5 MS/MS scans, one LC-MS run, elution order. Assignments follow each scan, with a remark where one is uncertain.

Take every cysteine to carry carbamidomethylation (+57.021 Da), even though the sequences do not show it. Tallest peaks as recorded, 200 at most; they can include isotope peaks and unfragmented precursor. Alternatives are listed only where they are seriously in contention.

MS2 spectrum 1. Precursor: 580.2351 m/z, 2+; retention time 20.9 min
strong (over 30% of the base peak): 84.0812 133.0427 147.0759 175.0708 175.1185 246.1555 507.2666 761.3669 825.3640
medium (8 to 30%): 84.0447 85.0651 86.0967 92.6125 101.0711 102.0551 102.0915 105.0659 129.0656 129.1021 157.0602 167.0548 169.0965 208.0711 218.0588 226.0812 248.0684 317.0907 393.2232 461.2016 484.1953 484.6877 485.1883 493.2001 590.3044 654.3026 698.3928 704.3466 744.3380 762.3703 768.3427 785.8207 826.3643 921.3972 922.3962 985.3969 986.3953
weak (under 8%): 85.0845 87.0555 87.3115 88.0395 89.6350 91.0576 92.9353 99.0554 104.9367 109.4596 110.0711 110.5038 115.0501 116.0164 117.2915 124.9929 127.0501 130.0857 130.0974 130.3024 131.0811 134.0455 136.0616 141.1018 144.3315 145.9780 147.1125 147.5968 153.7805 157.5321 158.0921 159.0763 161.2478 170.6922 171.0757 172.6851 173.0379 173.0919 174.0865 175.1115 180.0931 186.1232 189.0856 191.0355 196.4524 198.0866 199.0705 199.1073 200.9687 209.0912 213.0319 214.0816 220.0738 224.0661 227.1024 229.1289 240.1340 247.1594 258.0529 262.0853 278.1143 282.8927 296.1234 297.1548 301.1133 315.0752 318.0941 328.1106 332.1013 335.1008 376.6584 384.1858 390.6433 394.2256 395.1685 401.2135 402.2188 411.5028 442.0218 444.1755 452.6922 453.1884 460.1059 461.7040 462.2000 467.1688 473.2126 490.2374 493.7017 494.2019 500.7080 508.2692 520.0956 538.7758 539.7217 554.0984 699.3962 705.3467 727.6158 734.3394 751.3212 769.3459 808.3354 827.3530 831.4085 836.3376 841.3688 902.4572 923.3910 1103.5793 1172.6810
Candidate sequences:
1) SSCGNM[Oxidation]NFAR (confidence 0.99)
Mods: oxidation on M6
Theoretical neutral mass: 1158.4546 Da
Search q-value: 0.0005
Protein: TAF15 RNA polymerase II, TATA box binding protein (TBP)-associated factor (taf15, A0A671WAD5)
Residues: 333-342
Assigned peaks: 87.0555 -> Imm-N, 133.0427 -> Imm-C(cam), 134.0455 -> Imm-C(cam) isotope, 147.0759 -> a2, 157.0602 -> b2-18, 158.0921 -> y1-17, 175.0708 -> b2, 175.1185 -> y1, 229.1289 -> y2-17, 246.1555 -> y2, 247.1594 -> y2 isotope, 317.0907 -> b3-18, 318.0941 -> b3-18 isotope, 332.1013 -> internal CGN, 335.1008 -> b3, 393.2232 -> y3, 394.2256 -> y3 isotope, 461.2016 -> y8-64^2, 461.7040 -> y8-64^2 isotope, 484.6877 -> y8-17^2, 485.1883 -> y8-17^2 isotope, 490.2374 -> y4-17, 493.2001 -> y8^2, 493.7017 -> y8^2 isotope, 494.2019 -> y8^2 2nd isotope, 507.2666 -> y4, 508.2692 -> y4 isotope, 590.3044 -> y5-64, 654.3026 -> y5, 704.3466 -> y6-64, 705.3467 -> y6-64 isotope, 751.3212 -> y6-17, 761.3669 -> y7-64, 762.3703 -> y7-64 isotope, 768.3427 -> y6, 769.3459 -> y6 isotope, 808.3354 -> y7-17, 825.3640 -> y7, 826.3643 -> y7 isotope, 921.3972 -> y8-64, 922.3962 -> y8-64 isotope, 985.3969 -> y8, 986.3953 -> y8 isotope

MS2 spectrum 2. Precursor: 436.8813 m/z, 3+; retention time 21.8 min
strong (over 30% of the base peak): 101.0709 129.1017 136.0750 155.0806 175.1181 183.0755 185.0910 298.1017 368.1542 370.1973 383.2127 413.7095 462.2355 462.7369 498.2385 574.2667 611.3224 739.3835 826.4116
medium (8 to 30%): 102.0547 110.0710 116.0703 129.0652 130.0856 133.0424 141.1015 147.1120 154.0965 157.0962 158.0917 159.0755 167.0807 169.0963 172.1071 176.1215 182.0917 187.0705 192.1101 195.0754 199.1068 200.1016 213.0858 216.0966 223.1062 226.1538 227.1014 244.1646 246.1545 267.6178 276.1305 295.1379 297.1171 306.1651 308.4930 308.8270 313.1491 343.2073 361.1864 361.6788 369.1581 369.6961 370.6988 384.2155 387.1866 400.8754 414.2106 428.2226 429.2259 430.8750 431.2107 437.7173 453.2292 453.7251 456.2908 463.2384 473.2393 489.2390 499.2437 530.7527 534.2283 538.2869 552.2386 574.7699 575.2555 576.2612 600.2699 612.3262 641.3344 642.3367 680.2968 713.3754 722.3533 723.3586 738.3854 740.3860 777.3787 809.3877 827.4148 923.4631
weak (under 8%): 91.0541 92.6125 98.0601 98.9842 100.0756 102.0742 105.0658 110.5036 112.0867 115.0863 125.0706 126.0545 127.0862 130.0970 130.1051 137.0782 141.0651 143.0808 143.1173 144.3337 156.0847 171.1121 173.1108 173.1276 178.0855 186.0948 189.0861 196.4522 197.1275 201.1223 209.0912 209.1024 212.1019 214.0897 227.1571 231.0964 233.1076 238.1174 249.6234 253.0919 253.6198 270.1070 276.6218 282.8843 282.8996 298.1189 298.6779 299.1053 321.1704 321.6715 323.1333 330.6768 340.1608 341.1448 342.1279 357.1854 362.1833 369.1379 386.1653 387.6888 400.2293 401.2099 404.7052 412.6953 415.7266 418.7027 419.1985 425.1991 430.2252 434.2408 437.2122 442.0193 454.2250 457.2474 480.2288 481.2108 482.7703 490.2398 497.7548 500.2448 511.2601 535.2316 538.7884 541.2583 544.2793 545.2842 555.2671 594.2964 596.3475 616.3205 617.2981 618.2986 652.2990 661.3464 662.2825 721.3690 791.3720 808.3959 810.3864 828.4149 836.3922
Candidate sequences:
1) QADAPSQLDHAR (confidence 0.99)
Mods: none
Theoretical neutral mass: 1307.6218 Da
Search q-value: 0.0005
Assigned peaks: 101.0709 -> a1, 102.0742 -> a1 isotope, 110.0710 -> Imm-H, 112.0867 -> Imm-R-17, 141.1015 -> internal AP-28, 157.0962 -> internal PS-28, 158.0917 -> y1-17, 159.0755 -> internal AD-28, 167.0807 -> internal PS-18, 169.0963 -> internal AP, 172.1071 -> a2, 173.1108 -> a2 isotope, 175.1181 -> y1, 176.1215 -> y1 isotope, 182.0917 -> b2-18, 183.0755 -> b2-17, 185.0910 -> internal PS, 186.0948 -> internal PS isotope, 187.0705 -> internal AD, 192.1101 -> y3^2, 200.1016 -> b2, 209.1024 -> internal HA, 216.0966 -> internal SQ, 246.1545 -> y2, 249.6234 -> y4^2, 253.0919 -> internal DH, 295.1379 -> internal PSQ-18, 297.1171 -> b3-18, 298.1017 -> b3-17, 298.1189 -> b3-18 isotope, 299.1053 -> b3-17 isotope, 306.1651 -> y5^2, 313.1491 -> internal PSQ, 361.1864 -> y6-18^2, 361.6788 -> y6-17^2, 362.1833 -> y6-17^2 isotope, 368.1542 -> b4-18, 369.1379 -> b4-17, 369.1581 -> b4-18 isotope, 370.1973 -> y6^2, 370.6988 -> y6^2 isotope, 383.2127 -> y3, 384.2155 -> y3 isotope, 386.1653 -> b4, 404.7052 -> y7-18^2, 413.7095 -> y7^2, 414.2106 -> y7^2 isotope, 430.8750 -> p-18^3, 431.2107 -> p-18^3 isotope, 437.2122 -> internal LDHA, 453.2292 -> y8-18^2, 453.7251 -> y8-17^2, 454.2250 -> y8-17^2 isotope, 462.2355 -> y8^2, 462.7369 -> y8^2 isotope, 463.2384 -> y8^2 2nd isotope, 480.2288 -> y4-18, 481.2108 -> y4-17, 489.2390 -> y9-17^2, 497.7548 -> y9^2, 498.2385 -> y4, 499.2437 -> y4 isotope, 500.2448 -> y4 2nd isotope, 541.2583 -> internal PSQLD, 552.2386 -> b6-18, 555.2671 -> y10^2, 594.2964 -> y5-17, 611.3224 -> y5, 612.3262 -> y5 isotope, 680.2968 -> b7-18, 721.3690 -> y6-18, 722.3533 -> y6-17, 723.3586 -> y6-17 isotope, 739.3835 -> y6, 740.3860 -> y6 isotope, 808.3959 -> y7-18, 809.3877 -> y7-17, 810.3864 -> y7-17 isotope, 826.4116 -> y7, 827.4148 -> y7 isotope, 828.4149 -> y7 2nd isotope, 923.4631 -> y8

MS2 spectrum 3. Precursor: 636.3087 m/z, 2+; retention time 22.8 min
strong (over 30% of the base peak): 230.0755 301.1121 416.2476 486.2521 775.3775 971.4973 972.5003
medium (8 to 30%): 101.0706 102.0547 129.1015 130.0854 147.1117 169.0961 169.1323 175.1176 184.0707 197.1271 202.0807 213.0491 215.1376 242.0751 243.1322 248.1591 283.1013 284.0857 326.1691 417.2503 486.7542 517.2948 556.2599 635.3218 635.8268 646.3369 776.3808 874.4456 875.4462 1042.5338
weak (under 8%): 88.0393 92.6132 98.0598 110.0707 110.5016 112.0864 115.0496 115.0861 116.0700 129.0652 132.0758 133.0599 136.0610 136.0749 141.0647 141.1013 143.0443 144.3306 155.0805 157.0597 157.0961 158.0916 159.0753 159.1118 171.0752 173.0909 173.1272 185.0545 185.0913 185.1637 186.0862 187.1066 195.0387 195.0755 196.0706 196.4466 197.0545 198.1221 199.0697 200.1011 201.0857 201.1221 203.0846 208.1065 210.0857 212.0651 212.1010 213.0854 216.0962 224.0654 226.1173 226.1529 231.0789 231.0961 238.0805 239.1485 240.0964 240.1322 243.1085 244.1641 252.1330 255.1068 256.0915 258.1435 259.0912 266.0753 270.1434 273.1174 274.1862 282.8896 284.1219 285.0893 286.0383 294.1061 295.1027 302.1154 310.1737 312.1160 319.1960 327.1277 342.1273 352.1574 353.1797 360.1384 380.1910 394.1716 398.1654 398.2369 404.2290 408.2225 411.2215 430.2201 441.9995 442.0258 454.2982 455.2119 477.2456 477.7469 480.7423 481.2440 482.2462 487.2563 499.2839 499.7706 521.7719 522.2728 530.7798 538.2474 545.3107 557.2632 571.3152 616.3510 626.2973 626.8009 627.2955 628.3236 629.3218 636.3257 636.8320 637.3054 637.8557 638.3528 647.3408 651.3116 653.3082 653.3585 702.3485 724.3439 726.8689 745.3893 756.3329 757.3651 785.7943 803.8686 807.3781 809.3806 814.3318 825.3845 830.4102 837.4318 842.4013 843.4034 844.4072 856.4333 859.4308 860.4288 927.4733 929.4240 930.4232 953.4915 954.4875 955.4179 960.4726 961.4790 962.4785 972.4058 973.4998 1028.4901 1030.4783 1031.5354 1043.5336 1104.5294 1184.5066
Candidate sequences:
1) NDAPVEETPATK (confidence 0.99)
Mods: none
Theoretical neutral mass: 1270.6041 Da
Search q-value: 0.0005
Protein: Splicing factor 3A subunit 1 (SF3A1, A0A671UT06)
Residues: 17-28
Assigned peaks: 88.0393 -> Imm-D, 102.0547 -> Imm-E, 129.1015 -> y1-18, 130.0854 -> y1-17, 141.1013 -> internal AP-28, 147.1117 -> y1, 155.0805 -> internal AT-18, 169.0961 -> internal AP, 169.1323 -> internal PV-28, 173.0909 -> internal AT, 197.1271 -> internal PV, 202.0807 -> a2, 203.0846 -> a2 isotope, 212.0651 -> b2-18, 213.0491 -> b2-17, 213.0854 -> internal ET-18, 230.0755 -> b2, 231.0789 -> b2 isotope, 231.0961 -> internal ET, 248.1591 -> y2, 252.1330 -> internal TPA-18, 259.0912 -> internal EE, 270.1434 -> internal TPA, 273.1174 -> a3, 283.1013 -> b3-18, 284.0857 -> b3-17, 284.1219 -> internal DAP, 285.0893 -> b3-17 isotope, 301.1121 -> b3, 302.1154 -> b3 isotope, 319.1960 -> y3, 326.1691 -> internal PVE, 342.1273 -> internal EET-18, 360.1384 -> internal EET, 398.1654 -> b4, 398.2369 -> y4-18, 416.2476 -> y4, 417.2503 -> y4 isotope, 455.2119 -> internal PVEE, 477.2456 -> y9-18^2, 486.2521 -> y9^2, 486.7542 -> y9^2 isotope, 487.2563 -> y9^2 2nd isotope, 499.2839 -> y5-18, 517.2948 -> y5, 521.7719 -> y10^2, 522.2728 -> y10^2 isotope, 556.2599 -> internal PVEET, 557.2632 -> internal PVEET isotope, 627.2955 -> p-18^2, 628.3236 -> y6-18, 646.3369 -> y6, 647.3408 -> y6 isotope, 653.3082 -> internal PVEETP, 757.3651 -> y7-18, 775.3775 -> y7, 776.3808 -> y7 isotope, 856.4333 -> y8-18, 874.4456 -> y8, 875.4462 -> y8 isotope, 953.4915 -> y9-18, 954.4875 -> y9-18 isotope, 971.4973 -> y9, 972.5003 -> y9 isotope, 973.4998 -> y9 2nd isotope, 1042.5338 -> y10, 1043.5336 -> y10 isotope

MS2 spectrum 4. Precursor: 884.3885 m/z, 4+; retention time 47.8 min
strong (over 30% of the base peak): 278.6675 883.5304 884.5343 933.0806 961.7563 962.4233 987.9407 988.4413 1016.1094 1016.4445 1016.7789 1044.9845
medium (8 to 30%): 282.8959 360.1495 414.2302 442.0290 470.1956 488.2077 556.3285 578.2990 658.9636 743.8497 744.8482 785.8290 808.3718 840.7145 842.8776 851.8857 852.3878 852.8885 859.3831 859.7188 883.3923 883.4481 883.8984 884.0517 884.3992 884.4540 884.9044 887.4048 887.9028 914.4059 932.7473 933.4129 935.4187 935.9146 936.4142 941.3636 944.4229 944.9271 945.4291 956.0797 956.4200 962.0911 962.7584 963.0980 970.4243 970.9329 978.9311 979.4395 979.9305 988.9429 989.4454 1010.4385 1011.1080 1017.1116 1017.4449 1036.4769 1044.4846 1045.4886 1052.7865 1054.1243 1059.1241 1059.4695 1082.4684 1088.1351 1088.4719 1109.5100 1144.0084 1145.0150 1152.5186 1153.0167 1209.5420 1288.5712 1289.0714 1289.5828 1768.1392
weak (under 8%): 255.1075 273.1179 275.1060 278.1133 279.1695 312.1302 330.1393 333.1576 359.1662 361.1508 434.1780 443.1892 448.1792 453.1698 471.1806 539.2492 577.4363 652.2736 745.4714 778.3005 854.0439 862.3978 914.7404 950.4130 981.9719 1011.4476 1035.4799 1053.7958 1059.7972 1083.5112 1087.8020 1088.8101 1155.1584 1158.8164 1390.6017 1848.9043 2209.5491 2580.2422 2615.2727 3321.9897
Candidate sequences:
1) ASNSQYSGYGTNSELSNASESEDVNDRDQRPR at M+1 (confidence 0.98)
Mods: none
Theoretical neutral mass: 3532.5323 Da
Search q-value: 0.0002
Protein: FMR1 autosomal homolog 2 (FXR2, A0A671XTU1)
Residues: 440-471
Assigned peaks: 255.1075 -> b3-18, 273.1179 -> b3, 278.1133 -> internal GYG, 278.6675 -> y4^2, 279.1695 -> y4^2 isotope, 312.1302 -> internal NSQ-18, 330.1393 -> internal NSQ, 360.1495 -> b4, 361.1508 -> b4 isotope, 414.2302 -> y6^2, 470.1956 -> b5-18, 471.1806 -> b5-17, 488.2077 -> b5, 539.2492 -> y13^3, 556.3285 -> y4, 578.2990 -> y9^2, 658.9636 -> y17^3, 743.8497 -> y12^2, 778.3005 -> b8-17, 808.3718 -> y13^2, 842.8776 -> y14-18^2, 851.8857 -> y14^2, 852.3878 -> y14^2 isotope, 852.8885 -> y14^2 2nd isotope, 859.3831 -> y23^3, 859.7188 -> y23^3 isotope, 887.4048 -> y15^2, 887.9028 -> y15^2 isotope, 932.7473 -> y25^3, 933.0806 -> y25^3 isotope, 933.4129 -> y25^3 2nd isotope, 935.4187 -> y16-18^2, 935.9146 -> y16-17^2, 936.4142 -> y16-17^2 isotope, 941.3636 -> b9-17, 944.4229 -> y16^2, 944.9271 -> y16^2 isotope, 945.4291 -> y16^2 2nd isotope, 961.7563 -> y26^3, 962.0911 -> y26^3 isotope, 962.4233 -> y26^3 2nd isotope, 962.7584 -> y26^3 3rd isotope, 978.9311 -> y17-18^2, 979.4395 -> y17-18^2 isotope, 987.9407 -> y17^2, 988.4413 -> y17^2 isotope, 988.9429 -> y17^2 2nd isotope, 989.4454 -> y17^2 3rd isotope, 1016.1094 -> y27^3, 1016.4445 -> y27^3 isotope, 1016.7789 -> y27^3 2nd isotope, 1017.1116 -> y27^3 3rd isotope, 1035.4799 -> y18-18^2, 1044.4846 -> y18^2, 1044.9845 -> y18^2 isotope, 1045.4886 -> y18^2 2nd isotope, 1087.8020 -> y29^3, 1088.1351 -> y29^3 isotope, 1088.4719 -> y29^3 2nd isotope, 1088.8101 -> y29^3 3rd isotope, 1144.0084 -> y20-17^2, 1152.5186 -> y20^2, 1153.0167 -> y20^2 isotope, 1209.5420 -> y21^2, 1288.5712 -> y23^2, 1289.0714 -> y23^2 isotope, 1289.5828 -> y23^2 2nd isotope

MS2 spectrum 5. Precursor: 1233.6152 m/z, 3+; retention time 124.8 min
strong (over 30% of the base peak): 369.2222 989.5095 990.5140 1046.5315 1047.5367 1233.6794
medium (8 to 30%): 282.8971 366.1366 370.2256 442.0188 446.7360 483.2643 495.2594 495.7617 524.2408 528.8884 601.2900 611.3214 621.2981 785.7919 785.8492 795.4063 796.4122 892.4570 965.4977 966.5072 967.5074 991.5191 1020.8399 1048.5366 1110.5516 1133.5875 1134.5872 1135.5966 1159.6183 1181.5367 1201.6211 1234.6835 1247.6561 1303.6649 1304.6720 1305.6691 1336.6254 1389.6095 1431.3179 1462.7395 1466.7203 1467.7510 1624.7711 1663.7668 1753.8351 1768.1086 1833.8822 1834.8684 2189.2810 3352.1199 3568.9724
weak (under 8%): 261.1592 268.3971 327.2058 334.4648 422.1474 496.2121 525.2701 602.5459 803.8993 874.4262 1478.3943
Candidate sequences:
1) ILSLFNSGSGGSVGAGGPATSQQSAYGSLGPPPSQNPPR at M+1 (confidence 0.80)
2) ILSLFNSGSGGSVGAGGPATSQQ[Deamidated]SAYGSLGPPPSQNPPR (confidence 0.10)
Protein: Nuclear receptor coactivator 5 (NCOA5, A0A671TJI7)
Residues: 564-602
Assigned peaks, taking the likeliest candidate: 261.1592 -> internal LF, 369.2222 -> y3, 370.2256 -> y3 isotope, 446.7360 -> y8^2, 483.2643 -> y4, 495.2594 -> y9^2, 495.7617 -> y9^2 isotope, 524.2408 -> internal PPSQN, 611.3214 -> y5, 621.2981 -> internal PPPSQN, 795.4063 -> y7, 796.4122 -> y7 isotope, 803.8993 -> y16-18^2, 892.4570 -> y8, 989.5095 -> y9, 990.5140 -> y9 isotope, 991.5191 -> y9 2nd isotope, 1046.5315 -> y10, 1047.5367 -> y10 isotope, 1048.5366 -> y10 2nd isotope, 1159.6183 -> y11, 1201.6211 -> b13-18, 1303.6649 -> y13, 1304.6720 -> y13 isotope, 1305.6691 -> y13 2nd isotope, 1466.7203 -> y14

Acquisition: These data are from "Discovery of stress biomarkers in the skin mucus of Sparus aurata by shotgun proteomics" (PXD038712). The sample was obtained from Sparus aurata. Digestion enzyme: trypsin. Mass spectrometer used: Q Exactive.